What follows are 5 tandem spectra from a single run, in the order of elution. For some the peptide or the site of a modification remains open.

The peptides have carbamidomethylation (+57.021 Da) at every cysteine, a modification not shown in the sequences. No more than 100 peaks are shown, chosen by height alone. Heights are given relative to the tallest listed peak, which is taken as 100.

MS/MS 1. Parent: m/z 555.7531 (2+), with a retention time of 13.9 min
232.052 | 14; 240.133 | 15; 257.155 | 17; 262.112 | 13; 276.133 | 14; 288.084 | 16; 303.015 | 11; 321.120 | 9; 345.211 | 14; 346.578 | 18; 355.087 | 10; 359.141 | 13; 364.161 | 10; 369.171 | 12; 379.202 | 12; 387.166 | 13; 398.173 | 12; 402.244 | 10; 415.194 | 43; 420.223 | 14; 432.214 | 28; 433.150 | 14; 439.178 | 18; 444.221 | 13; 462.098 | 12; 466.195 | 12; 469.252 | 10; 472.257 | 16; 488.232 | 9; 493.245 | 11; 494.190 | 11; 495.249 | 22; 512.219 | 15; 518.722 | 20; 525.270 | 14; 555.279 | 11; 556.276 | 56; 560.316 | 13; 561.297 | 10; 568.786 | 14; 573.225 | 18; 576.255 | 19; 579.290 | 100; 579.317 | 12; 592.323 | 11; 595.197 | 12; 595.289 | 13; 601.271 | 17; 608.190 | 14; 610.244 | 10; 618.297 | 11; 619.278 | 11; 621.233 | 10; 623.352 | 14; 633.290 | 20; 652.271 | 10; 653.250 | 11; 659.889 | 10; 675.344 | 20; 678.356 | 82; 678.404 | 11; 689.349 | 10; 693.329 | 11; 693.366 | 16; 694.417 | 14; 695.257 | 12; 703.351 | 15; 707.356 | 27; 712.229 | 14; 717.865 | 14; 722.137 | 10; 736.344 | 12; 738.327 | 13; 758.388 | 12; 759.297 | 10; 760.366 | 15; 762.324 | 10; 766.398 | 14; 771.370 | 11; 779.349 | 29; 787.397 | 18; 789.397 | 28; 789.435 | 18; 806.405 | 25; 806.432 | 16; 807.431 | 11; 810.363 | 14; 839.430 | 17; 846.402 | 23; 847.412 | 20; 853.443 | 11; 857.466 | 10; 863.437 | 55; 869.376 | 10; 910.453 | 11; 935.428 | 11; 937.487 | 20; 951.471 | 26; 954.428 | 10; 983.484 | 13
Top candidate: CSGQVFQER [0.99]
Peak annotations:
415.194  y3-NH3+
432.214  y3+
433.150  b4+
579.290  y4+
678.356  y5+
789.397  y6-NH3+
806.405  y6+
846.402  y7-NH3+
847.412  y7-NH3+ iso1
863.437  y7+

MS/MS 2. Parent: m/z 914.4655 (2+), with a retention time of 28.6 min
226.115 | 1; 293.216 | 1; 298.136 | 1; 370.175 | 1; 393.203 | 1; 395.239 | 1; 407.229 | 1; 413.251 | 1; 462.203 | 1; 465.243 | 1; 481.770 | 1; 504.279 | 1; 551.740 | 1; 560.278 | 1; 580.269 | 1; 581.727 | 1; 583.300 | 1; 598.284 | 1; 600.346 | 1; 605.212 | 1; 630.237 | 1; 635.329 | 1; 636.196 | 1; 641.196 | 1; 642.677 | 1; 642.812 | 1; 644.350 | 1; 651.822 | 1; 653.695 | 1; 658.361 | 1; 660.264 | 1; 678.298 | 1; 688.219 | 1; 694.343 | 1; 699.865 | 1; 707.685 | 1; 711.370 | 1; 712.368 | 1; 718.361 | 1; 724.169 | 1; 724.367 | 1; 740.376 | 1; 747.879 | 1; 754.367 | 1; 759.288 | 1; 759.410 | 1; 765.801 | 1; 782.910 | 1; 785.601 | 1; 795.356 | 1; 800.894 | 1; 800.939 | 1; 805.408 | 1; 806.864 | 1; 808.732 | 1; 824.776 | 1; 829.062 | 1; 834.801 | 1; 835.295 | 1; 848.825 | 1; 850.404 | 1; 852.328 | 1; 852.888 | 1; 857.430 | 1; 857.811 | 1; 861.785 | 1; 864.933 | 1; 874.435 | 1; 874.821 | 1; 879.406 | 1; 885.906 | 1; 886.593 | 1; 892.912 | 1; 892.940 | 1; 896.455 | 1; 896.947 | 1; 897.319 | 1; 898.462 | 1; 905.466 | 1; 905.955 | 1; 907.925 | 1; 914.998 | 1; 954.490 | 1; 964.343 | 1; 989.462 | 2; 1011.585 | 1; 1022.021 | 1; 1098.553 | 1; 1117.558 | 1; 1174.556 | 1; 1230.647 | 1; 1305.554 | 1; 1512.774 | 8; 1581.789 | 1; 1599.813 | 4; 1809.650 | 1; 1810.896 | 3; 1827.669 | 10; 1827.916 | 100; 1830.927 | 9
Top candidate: VESPQGIKDDTAANNIR [0.90]
Peak annotations:
298.136  b3-H2O+
580.269  b6-H2O+
598.284  b6+
635.329  y12-H2O++
658.361  y6+
694.343  b7-NH3+
699.865  y13-NH3++
711.370  b7+
712.368  b7+ iso1
747.879  y14-H2O++
759.410  y7+
864.933  y16++
874.435  y8+
905.466  precursor-H2O++
905.955  precursor-NH3++
954.490  b9+
989.462  y9+
1117.558  y10+
1230.647  y11+
1512.774  y14+
1581.789  y15-H2O+
1599.813  y15+
1827.916  precursor+

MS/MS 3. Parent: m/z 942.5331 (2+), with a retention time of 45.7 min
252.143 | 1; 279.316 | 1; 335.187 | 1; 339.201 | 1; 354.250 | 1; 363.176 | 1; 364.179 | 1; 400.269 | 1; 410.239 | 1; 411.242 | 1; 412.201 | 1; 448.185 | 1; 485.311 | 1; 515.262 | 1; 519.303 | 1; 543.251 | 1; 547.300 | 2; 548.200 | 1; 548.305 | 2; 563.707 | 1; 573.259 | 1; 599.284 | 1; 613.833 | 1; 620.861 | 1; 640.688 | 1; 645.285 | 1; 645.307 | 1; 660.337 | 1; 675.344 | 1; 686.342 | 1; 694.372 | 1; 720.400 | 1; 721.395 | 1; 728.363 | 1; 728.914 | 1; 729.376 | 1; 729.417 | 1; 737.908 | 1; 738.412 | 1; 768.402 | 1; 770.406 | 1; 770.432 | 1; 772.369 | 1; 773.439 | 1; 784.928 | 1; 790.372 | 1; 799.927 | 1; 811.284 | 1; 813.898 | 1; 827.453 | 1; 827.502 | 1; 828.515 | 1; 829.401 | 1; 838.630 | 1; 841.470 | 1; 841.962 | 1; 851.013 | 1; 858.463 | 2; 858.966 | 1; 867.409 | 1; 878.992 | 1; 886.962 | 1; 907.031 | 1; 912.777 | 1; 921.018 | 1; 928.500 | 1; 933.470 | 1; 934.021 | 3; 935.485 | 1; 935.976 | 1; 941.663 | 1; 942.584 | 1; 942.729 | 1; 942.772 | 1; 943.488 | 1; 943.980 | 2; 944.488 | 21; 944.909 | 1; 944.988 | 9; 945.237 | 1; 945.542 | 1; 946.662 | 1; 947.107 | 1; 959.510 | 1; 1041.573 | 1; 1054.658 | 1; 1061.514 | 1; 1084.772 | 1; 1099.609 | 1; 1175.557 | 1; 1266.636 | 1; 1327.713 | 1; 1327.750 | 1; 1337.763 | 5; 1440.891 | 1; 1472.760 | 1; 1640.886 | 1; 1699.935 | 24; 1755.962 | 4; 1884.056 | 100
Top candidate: AIPGAHPWQVTVQVRPK [0.60] or another sequence or form [0.40]
Peak annotations:
339.201  b4+
363.176  internal-PGAH
400.269  y3+
410.239  b5+
412.201  internal-PWQ
515.262  internal-WQVT
519.303  y9-NH3++
547.300  b6+
620.861  y10++
728.914  y12-H2O++
729.417  y12-NH3++
737.908  y12++
738.412  y12++ iso1
773.439  y13++
827.502  y7+
841.470  y15-H2O++
841.962  y15-NH3++
907.031  y16++
934.021  precursor-NH3++
1054.658  y9+
1337.763  y11+
1640.886  b15+
1699.935  y15+
1884.056  precursor+

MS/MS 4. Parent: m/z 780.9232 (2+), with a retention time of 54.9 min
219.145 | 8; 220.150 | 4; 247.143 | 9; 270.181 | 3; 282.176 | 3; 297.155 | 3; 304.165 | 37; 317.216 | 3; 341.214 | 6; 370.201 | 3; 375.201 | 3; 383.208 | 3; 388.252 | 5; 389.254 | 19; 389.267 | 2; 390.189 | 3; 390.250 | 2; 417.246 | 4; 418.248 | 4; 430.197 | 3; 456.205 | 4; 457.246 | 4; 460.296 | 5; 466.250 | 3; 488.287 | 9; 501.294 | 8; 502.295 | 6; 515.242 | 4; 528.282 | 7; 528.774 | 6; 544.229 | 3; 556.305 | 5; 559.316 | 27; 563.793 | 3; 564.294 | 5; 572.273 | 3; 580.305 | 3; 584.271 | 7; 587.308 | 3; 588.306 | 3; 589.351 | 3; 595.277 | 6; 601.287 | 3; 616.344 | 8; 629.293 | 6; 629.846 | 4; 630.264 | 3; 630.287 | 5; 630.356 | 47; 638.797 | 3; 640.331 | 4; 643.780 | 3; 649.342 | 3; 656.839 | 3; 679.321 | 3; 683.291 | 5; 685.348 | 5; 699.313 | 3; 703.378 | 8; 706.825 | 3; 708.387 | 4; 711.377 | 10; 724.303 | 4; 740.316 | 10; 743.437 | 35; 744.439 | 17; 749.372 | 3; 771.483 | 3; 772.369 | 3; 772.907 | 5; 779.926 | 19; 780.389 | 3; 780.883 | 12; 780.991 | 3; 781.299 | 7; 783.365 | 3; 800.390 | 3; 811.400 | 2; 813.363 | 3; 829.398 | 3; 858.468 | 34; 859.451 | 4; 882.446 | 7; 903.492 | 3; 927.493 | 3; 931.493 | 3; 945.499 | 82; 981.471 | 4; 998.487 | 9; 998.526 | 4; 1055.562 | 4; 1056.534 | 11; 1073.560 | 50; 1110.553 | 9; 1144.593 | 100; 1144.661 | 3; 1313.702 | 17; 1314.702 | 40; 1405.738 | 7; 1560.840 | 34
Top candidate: FVGIAQSDLAGNAAVK [0.99]
Peak annotations:
219.145  a2+
247.143  b2+
270.181  internal-VGI
304.165  b3+
317.216  y3+
388.252  y4+
389.254  a4+
417.246  b4+
488.287  b5+
528.282  y11-H2O++
528.774  y11-NH3++
559.316  y6+
563.793  y12-H2O++
564.294  y12-NH3++
616.344  b6+
630.356  y7+
649.342  y14-NH3++
703.378  b7+
743.437  y8+
744.439  y8+ iso1
800.390  b8-H2O+
858.468  y9+
903.492  a9+
927.493  y10-H2O+
931.493  b9+
945.499  y10+
1055.562  y11-H2O+
1056.534  y11-NH3+
1073.560  y11+
1144.593  y12+
1314.702  y14+
1560.840  precursor+

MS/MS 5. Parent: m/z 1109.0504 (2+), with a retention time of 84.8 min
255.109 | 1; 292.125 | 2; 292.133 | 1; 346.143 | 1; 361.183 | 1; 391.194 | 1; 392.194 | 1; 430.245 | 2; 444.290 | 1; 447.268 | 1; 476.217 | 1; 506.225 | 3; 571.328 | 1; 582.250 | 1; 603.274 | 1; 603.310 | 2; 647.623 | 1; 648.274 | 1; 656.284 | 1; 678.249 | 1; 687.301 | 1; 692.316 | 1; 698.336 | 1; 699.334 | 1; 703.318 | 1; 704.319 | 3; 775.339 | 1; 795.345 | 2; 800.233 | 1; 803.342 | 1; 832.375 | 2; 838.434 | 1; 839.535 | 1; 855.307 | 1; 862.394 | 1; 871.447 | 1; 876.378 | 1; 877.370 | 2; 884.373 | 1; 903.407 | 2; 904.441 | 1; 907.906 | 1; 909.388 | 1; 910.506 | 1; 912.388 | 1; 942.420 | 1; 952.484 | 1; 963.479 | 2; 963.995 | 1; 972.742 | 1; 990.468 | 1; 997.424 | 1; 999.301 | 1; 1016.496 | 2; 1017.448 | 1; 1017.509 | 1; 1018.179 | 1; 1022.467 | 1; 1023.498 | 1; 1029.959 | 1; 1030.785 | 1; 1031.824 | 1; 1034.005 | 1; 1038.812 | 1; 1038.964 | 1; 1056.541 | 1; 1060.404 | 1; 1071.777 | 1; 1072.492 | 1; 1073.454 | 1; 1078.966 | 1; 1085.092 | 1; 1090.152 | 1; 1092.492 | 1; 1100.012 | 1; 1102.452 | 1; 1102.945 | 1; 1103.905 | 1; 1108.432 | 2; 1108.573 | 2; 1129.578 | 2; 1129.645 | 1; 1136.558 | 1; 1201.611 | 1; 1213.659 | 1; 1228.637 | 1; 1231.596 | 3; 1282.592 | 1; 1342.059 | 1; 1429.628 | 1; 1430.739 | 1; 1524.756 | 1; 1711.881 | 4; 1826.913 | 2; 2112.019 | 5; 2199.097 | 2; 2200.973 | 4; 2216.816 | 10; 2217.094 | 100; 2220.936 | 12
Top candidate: YQVDPSGEIVLLAQGGCPWK [0.90]
Peak annotations:
292.125  b2+
391.194  b3+
430.245  y3+
506.225  b4+
603.274  b5+
687.301  y6-NH3+
704.319  y6+
832.375  y7+
876.378  b8+
903.407  y8+
963.479  y18++
1016.496  y9+
1129.578  y10+
1201.611  b11+
1228.637  y11+
1711.881  y16+
1826.913  y17+
2217.094  precursor+

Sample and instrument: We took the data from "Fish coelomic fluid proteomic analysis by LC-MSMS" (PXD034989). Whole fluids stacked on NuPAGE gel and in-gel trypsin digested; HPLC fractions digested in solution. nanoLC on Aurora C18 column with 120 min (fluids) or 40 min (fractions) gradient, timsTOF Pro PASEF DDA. Digestion enzyme: trypsin. The instrument in this experiment was timsTOF Pro.